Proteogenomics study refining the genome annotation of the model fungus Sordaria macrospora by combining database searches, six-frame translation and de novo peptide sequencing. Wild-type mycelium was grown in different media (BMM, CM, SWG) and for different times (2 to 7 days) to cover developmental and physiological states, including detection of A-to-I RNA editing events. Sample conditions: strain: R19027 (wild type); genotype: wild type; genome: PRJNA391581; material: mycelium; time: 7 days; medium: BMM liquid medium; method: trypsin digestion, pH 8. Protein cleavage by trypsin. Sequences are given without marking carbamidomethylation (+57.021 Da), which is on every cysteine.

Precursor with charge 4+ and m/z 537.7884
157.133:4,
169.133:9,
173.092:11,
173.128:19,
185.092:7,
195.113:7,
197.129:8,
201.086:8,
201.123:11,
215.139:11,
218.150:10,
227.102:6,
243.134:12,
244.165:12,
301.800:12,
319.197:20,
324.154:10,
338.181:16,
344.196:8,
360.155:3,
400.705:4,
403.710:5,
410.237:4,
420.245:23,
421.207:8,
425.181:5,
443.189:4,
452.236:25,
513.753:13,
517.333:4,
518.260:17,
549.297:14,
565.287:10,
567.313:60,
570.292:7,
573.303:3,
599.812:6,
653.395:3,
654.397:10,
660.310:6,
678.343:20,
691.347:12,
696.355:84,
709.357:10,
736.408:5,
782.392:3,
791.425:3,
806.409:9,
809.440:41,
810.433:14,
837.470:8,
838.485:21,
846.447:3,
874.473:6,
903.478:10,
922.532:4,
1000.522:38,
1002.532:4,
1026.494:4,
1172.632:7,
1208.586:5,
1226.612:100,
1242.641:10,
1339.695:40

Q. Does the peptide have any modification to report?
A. No reportable modification.

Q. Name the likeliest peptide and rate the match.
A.
- TVHNKEPPPPEILEFTTAK: high

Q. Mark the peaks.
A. int(TA) 173.092, a2+ 173.128, int(PP) 195.113, b2+ 201.123, int(EI-CO) 215.139, y2+ 218.150, int(EP) 227.102, int(EI) 243.134, y3+ 319.197, int(EPP) 324.154, b3+ 338.181, b7++ 403.710, y4+ 420.245, int(EPPP) 421.207, b8++ 452.236, int(PPPPE) 518.260, b10++ 549.297, y5+ 567.313, y6-H2O+ 678.343, b6-H2O+ 691.347, y6+ 696.355, b6+ 709.357, b14++ 791.425, b7+ 806.409, y7+ 809.440, b8+ 903.478, y8+ 922.532, b9+ 1000.522, b11-H2O+ 1208.586, b11+ 1226.612, b12+ 1339.695

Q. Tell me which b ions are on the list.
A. b2, b3, b6, b7, b8, b9, b10, b11, b12 and b14.

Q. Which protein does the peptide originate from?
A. RFX-type winged-helix domain-containing protein (SMACR_06319, A0A8S8ZWJ4), residues 27 to 45.